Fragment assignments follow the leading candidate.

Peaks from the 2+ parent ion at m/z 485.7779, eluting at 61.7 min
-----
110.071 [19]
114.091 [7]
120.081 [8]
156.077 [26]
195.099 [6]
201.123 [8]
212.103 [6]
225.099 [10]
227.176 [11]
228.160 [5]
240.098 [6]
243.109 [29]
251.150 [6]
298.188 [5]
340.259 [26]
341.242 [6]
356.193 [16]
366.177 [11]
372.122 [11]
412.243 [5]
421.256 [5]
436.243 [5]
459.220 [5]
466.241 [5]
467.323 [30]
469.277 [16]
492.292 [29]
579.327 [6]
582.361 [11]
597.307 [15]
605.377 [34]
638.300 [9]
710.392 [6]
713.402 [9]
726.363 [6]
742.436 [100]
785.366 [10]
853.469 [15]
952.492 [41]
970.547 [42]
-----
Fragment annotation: 110.071 -> immonium H, 120.081 -> immonium F, 201.123 -> a2, 366.177 -> b3, 421.256 -> y3, 436.243 -> y7++, 492.292 -> y4, 605.377 -> y5, 742.436 -> y6, 853.469 -> y7-H2O, 970.547 -> precursor
Rank 1: VEHLAVRF (99%)
PTMs: none; Elemental formula: C45H71N13O11; Precursor error: +1.7 ppm; Intensity explained: 44%; Cleavages seen: 5 of 7; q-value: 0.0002
Probable co-eluting peptide: QEMLIISH, 2+, precursor 485.76. Ions: 156.077 -> y1, 243.109 -> y2, 356.193 -> y3, 469.277 -> y4, 582.361 -> y5, 713.402 -> y6

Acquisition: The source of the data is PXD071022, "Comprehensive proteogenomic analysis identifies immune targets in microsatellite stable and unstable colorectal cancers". Sample organism: Homo sapiens. Recorded for this sample: material: primary tumor tissue (large intestine); clinical group: colorectal adenocarcinoma; extract: HLA class I peptides (W6/32 immunoprecipitation). Which protease was used? None; the peptides were measured undigested. Run on Orbitrap Ascend.